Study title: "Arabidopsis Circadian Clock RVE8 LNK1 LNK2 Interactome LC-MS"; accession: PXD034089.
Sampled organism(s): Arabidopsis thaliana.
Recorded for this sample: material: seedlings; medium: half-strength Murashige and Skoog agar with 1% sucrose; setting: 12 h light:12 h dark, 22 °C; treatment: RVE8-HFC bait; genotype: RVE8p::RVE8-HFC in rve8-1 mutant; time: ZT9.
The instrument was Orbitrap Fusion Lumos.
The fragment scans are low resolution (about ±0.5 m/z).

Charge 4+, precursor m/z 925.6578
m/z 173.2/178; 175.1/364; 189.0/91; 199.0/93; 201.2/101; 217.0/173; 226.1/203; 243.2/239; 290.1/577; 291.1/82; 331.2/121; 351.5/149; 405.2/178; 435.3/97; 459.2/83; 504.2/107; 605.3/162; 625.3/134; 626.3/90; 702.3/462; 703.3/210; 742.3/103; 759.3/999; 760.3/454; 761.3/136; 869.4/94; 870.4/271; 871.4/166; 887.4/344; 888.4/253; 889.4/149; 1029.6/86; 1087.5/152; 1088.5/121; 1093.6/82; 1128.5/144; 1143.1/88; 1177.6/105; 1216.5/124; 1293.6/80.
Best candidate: not identified
Measured neutral mass: 3698.602 Da